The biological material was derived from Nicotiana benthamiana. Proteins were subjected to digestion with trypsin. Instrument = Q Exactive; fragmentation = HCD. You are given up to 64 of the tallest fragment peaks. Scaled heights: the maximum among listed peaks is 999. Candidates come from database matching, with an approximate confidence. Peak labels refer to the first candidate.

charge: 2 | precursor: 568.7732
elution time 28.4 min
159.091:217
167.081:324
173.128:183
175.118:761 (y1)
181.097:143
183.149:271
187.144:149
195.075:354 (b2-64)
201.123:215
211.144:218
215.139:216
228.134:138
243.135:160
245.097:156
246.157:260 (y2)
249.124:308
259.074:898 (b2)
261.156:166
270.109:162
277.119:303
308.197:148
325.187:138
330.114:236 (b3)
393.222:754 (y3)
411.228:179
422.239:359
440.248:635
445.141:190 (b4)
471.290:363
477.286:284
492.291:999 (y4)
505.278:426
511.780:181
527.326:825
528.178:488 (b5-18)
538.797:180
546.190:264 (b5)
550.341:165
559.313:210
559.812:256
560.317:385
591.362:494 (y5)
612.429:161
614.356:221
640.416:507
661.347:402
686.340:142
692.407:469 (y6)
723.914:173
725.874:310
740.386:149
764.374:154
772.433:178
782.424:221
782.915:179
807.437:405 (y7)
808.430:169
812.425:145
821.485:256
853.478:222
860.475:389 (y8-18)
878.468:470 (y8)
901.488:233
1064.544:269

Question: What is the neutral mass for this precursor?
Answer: The expression (m/z − 1.00728) × 2 evaluates to 1135.532 Da.

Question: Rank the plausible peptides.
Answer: (-17.03)-QM(+15.99)ADTVVFAR
Reliability: 0.99

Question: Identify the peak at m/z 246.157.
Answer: The ion observed at m/z 246.157 is y2. It represents the last 2 residues (AR), charge 1+.

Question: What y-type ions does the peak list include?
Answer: y1, y2, y3, y4, y5, y6, y7 and y8.

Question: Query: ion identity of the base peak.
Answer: The ion at m/z 492.291 is y4, corresponding to the last 4 residues (VFAR), charge 1+.

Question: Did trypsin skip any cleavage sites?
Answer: It has none.